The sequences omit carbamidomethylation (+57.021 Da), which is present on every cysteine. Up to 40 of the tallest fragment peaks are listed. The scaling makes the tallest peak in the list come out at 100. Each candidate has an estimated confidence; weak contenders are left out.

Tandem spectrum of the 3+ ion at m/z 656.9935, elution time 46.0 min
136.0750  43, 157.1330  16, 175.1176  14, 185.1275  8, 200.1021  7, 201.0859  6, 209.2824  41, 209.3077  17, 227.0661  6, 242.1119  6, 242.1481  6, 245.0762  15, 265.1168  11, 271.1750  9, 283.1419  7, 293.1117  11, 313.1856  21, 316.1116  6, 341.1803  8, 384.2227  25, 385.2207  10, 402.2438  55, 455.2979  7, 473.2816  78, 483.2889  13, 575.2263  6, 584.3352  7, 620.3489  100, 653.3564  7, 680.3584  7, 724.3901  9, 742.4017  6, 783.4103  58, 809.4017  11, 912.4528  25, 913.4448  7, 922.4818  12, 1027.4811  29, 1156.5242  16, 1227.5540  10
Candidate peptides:
  ALQAVTSAAEDEYFAGGIR (confidence 0.99)
PTMs: none | Formula: C86H133N23O30 | Precursor mass error: -0.1 ppm | Explained intensity: 84% | Cleavages seen: 14 of 18 | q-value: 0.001 | Source protein: Peptidase S28 family protein (DDB_G0290139, Q54GI7) | Organism: Dictyostelium discoideum | Measured neutral mass: 1967.959 Da
Peak labels:
ion	m/z
imm(Y)	136.0750
a2	157.1330
y1	175.1176
b2	185.1275
internal-QA	200.1021
internal-AE	201.0859
internal-ED-18	227.0661
internal-LQ	242.1481
internal-ED	245.0762
internal-EY-28	265.1168
y2-17	271.1750
internal-EY	293.1117
b3	313.1856
internal-AED	316.1116
b4	384.2227
y4-17	385.2207
y4	402.2438
a5	455.2979
y5	473.2816
b5	483.2889
b6	584.3352
y6	620.3489
b7-18	653.3564
b8-18	724.3901
b8	742.4017
y7	783.4103
y8	912.4528
y9	1027.4811
y10	1156.5242
y11	1227.5540

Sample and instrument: The material is from Dictyostelium discoideum. Sample conditions: material: culture supernatant (secretome); treatment: starvation; time: 6 h; medium: phosphate buffer-sorbitol with 100 µM CaCl2. Proteolysis: trypsin. MS used: Q Exactive.